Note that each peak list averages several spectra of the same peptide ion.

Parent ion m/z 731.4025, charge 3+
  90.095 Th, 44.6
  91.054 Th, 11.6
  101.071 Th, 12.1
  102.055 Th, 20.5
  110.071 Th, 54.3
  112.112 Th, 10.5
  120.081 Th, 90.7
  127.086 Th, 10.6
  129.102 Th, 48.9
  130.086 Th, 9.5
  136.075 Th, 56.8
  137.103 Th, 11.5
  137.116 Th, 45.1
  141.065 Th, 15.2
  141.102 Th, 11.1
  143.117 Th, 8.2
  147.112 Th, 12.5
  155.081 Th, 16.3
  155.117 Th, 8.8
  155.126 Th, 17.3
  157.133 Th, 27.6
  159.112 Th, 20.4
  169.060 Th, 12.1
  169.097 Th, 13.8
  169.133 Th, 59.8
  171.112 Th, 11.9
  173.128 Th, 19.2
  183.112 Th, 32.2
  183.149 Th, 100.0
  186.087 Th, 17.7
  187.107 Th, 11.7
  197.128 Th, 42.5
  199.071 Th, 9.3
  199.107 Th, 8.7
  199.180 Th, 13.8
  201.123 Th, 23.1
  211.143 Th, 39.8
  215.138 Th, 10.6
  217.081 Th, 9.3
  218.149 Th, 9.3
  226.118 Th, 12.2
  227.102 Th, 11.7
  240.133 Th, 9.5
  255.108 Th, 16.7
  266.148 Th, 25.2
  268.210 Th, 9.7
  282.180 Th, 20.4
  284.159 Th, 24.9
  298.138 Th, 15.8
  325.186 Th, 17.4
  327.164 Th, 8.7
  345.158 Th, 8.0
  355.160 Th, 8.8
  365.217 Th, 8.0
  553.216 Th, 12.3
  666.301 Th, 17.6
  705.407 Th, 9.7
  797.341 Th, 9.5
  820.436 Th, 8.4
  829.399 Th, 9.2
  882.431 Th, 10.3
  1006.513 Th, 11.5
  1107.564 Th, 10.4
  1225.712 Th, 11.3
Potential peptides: {"VPSHCALMKPAADKLAVELAK": "highly likely, 90%"}
Theoretical neutral mass: 2191.1857 Da
Share of listed intensity explained: 29%
Bonds covered: 6 of 20
Protein: Malonyl CoA-acyl carrier protein transacylase (fabD, P0AAI9)
Protein positions: 198-218
Species: Escherichia coli
Annotated peaks: 102.055 [imm(E)]; 110.071 [imm(H)]; 129.102 [y1-H2O+]; 130.086 [y1-NH3+]; 147.112 [y1+]; 169.133 [a2+]; 197.128 [b2+]; 201.123 [y2-NH3+]; 218.149 [y2+]; 240.133 [int. PAA]; 266.148 [b3-H2O+]; 284.159 [b3+]; 298.138 [b6++]; 355.160 [int. PAAD]; 1225.712 [y12+]

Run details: The biological source of the sample is Escherichia coli. MS/MS fragmentation: HCD.